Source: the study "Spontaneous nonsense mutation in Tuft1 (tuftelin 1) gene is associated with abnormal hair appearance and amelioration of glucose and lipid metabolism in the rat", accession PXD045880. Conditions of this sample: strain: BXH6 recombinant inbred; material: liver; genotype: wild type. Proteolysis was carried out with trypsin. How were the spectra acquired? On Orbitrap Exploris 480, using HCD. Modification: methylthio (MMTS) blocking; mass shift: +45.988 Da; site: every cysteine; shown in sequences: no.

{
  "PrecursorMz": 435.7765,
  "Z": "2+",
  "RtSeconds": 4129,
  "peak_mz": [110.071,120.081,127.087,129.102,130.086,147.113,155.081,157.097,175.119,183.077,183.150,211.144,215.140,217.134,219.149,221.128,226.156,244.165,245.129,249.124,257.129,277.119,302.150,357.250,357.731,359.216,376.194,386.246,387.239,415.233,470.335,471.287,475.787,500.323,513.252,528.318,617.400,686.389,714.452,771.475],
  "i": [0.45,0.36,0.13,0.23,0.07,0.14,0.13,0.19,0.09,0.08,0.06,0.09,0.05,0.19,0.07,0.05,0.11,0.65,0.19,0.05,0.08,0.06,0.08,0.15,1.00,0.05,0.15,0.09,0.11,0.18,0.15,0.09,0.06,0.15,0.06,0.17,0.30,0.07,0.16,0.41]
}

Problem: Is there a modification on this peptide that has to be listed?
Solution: No modification to report.

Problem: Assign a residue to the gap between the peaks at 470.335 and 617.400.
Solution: The gap comes to 147.065. The residue that fits is phenylalanine (F), residue mass 147.068.

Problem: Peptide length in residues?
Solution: The peptide has 8 residues.

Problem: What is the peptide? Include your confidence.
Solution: VGPFIIPK - 0.99

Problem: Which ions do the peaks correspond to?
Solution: imm(F) (120.081) | internal GP-CO (127.087) | a(2) (129.102) | y(1)-NH3 (130.086) | y(1) (147.113) | internal GP (155.081) | b(2) (157.097) | internal IP-CO (183.150) | internal IP (211.144) | internal PF-CO (217.134) | a(3) (226.156) | y(2) (244.165) | internal PF (245.129) | internal GPF (302.150) | y(3) (357.250) | y(6)++ (357.731) | y(7)++ (386.246) | internal GPFI (415.233) | y(4) (470.335) | y(5) (617.400) | y(6) (714.452) | y(7) (771.475)

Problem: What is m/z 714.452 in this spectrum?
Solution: Identity of m/z 714.452: y(6) - the last 6 residues (PFIIPK), charge 1+.

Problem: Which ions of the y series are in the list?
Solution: y1, y2, y3, y4, y5, y6 and y7.